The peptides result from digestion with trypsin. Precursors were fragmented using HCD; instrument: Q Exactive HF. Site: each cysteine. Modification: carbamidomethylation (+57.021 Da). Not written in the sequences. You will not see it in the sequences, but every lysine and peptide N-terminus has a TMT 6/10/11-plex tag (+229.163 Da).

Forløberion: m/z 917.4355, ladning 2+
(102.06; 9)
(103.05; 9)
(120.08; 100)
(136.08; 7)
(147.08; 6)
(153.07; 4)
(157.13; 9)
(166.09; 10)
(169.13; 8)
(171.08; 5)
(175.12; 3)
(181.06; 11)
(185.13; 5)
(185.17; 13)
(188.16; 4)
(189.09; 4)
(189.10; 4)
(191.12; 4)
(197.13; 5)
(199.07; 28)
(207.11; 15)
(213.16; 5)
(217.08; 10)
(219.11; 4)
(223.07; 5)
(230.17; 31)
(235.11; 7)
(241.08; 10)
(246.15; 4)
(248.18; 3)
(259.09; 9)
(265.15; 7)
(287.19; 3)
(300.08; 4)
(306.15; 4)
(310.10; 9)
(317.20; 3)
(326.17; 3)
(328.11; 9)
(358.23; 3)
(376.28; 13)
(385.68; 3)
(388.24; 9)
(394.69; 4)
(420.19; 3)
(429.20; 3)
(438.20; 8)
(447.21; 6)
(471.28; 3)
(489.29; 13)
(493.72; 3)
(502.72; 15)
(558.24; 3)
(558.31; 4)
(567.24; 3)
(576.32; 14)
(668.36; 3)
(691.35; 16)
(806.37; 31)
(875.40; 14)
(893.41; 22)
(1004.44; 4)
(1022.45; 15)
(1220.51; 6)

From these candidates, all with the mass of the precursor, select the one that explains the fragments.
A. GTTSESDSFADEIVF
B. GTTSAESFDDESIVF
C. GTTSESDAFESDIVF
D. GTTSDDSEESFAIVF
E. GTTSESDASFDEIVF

Candidate D. Matched fragment ions of the b and y series: 6 for A, 6 for B, 6 for C, 10 for D and 6 for E.

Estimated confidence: 0.99
Peak identities: 102.06 = immonium E, 120.08 = immonium F, 157.13 = int. AI-CO, 166.09 = y1, 171.08 = int. TS-H2O, 185.13 = int. AI, 185.17 = int. IV-CO, 189.09 = int. TS, 191.12 = int. FA-CO, 199.07 = int. SE-H2O, 207.11 = int. SF-CO, 213.16 = int. IV, 217.08 = int. SE, 219.11 = int. FA, 230.17 = whole tag, 235.11 = int. SF, 241.08 = int. EE-H2O, 259.09 = int. EE, 265.15 = y2, 287.19 = b1, 306.15 = int. SFA, 388.24 = b2, 471.28 = b3-H2O, 489.29 = b3, 558.31 = b4-H2O, 576.32 = b4, 691.35 = b5, 806.37 = b6, 875.40 = b7-H2O, 893.41 = b7, 1004.44 = b8-H2O, 1022.45 = b8, 1220.51 = b10-H2O